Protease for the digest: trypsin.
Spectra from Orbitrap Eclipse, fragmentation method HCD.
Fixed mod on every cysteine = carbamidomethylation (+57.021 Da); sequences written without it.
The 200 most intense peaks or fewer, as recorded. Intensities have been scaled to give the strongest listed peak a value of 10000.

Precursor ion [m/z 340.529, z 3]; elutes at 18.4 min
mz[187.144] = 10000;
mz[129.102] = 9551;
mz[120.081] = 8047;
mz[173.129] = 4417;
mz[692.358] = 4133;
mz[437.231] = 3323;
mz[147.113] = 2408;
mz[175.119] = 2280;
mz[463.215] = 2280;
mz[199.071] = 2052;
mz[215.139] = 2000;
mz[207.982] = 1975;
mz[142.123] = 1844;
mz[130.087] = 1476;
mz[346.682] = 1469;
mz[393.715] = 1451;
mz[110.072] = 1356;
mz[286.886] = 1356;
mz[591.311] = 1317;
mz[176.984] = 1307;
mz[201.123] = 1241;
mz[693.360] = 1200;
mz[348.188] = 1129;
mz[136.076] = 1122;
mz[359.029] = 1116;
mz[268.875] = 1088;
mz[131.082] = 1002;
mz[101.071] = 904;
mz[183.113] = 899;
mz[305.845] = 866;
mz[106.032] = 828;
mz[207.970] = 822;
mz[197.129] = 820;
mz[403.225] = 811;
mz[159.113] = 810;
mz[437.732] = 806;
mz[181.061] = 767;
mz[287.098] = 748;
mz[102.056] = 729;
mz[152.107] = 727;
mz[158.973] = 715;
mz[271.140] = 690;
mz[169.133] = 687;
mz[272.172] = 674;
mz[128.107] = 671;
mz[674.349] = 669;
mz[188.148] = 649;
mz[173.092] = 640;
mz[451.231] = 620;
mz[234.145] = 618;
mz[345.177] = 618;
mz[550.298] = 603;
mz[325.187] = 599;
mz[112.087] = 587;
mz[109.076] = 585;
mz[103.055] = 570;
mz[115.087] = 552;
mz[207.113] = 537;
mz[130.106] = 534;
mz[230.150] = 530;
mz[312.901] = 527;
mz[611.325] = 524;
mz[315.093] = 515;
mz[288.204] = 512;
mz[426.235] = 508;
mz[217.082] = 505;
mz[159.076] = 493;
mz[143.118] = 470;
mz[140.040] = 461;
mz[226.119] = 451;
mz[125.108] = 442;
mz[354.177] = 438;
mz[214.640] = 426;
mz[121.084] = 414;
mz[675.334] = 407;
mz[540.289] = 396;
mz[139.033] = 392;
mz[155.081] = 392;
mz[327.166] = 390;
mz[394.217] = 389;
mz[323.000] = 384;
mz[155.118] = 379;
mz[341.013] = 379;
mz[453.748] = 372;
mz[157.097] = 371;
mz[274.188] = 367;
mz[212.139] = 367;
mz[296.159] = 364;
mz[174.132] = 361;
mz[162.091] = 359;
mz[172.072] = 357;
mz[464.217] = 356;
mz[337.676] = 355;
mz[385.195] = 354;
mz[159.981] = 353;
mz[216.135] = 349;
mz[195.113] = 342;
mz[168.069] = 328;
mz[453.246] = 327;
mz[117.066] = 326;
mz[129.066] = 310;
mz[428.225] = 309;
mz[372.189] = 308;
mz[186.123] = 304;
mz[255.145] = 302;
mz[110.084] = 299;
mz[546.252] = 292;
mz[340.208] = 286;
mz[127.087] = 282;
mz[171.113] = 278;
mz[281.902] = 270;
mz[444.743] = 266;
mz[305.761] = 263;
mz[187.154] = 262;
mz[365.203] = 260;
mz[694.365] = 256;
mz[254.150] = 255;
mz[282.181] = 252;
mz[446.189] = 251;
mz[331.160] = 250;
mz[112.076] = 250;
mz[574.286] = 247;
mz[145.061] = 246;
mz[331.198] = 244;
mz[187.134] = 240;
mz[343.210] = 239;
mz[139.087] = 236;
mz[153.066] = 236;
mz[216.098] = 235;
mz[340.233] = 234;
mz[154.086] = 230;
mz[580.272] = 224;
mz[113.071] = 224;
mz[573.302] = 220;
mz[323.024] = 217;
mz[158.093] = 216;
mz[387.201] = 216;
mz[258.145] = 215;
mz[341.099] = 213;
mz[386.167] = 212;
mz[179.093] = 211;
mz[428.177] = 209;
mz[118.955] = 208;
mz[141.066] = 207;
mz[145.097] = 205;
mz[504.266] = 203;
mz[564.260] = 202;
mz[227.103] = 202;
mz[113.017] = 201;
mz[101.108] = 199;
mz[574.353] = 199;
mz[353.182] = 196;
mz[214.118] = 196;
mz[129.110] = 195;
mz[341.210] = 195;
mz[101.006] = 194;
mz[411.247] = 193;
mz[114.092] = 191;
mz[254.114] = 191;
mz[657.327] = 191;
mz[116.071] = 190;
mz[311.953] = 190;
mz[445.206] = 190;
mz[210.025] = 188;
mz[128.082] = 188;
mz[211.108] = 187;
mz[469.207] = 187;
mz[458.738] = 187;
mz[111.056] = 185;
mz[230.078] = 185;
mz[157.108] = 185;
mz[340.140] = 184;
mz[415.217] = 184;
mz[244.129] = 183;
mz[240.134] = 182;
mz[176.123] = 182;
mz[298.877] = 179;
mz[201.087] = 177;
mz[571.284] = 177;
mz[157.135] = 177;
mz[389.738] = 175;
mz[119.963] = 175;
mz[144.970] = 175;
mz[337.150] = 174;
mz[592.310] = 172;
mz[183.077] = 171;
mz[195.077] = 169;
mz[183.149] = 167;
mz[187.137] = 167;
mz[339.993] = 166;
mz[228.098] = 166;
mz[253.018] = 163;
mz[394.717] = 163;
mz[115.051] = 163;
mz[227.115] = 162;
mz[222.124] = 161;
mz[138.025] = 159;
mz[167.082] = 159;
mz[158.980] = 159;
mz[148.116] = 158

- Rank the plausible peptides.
  LTITKDNSK
Conf.: 0.99
Runners-up: none found

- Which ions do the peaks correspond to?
  101.108	imm K
129.102	y1-H2O
130.087	y1-NH3
130.106	y1-H2O M+1
147.113	y1
148.116	y1 M+1
187.144	a2
188.148	a2 M+1
197.129	b2-H2O
215.139	b2
216.135	y2-H2O
234.145	y2
296.159	y5++
327.166	int(TKD-H2O)
331.160	y3-NH3
337.676	y6-H2O++
345.177	int(TKD)
346.682	y6++
348.188	y3
403.225	y7++
444.743	y8-H2O++
445.206	y4-H2O
446.189	y4-NH3
453.748	y8++
463.215	y4
464.217	y4 M+1
573.302	y5-H2O
574.286	y5-NH3
591.311	y5
592.310	y5 M+1
674.349	y6-H2O
675.334	y6-NH3
692.358	y6
693.360	y6 M+1
694.365	y6 M+2

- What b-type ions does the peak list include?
  b2.

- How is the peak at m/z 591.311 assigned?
  The ion y5 accounts for m/z 591.311: the last 5 residues (KDNSK), charge 1+.

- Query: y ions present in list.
  y1, y2, y3, y4, y5, y6, y7 and y8.